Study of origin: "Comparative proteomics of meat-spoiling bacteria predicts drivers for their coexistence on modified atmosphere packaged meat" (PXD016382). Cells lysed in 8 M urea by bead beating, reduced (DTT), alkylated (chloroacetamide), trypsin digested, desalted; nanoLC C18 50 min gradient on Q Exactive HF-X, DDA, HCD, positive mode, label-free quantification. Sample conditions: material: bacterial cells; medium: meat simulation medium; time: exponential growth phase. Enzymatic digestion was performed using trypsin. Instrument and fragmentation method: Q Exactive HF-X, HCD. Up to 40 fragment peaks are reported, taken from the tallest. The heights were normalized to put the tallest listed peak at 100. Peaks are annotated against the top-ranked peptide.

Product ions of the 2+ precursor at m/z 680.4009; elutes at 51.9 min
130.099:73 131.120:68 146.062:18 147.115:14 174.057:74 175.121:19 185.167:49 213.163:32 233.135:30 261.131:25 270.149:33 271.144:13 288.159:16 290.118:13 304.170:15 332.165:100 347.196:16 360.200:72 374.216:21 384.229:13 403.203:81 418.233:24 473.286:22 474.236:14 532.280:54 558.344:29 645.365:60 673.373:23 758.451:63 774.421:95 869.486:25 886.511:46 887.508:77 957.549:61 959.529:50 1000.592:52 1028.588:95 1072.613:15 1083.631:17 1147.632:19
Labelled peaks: 175.121 y1, 558.344 y5, 673.373 y6, 774.421 y7, 887.508 y8, 1000.592 y9, 1147.632 y10, 213.163 b2, 360.200 b3, 473.286 b4, 1083.631 y10-64, 185.167 a2, 271.144 AQA internal, 374.216 M(+15.99)LL internal, 384.229 AQAI internal
Putative peptide: LVM(+15.99)LLTDAQAIR
Certainty: 90%
Modified residues: oxidation on M3; Molecular formula: C59H106N16O18S; Theoretical neutral mass: 1358.7592 Da; Intensity explained: 34%; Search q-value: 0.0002; From protein: Lysine--tRNA ligase (lysS, A0A5F0MW90); Protein positions: 477-488; Observed mass: 1358.787 Da; Residues whose order the peaks leave open: L1-V2, A8-I11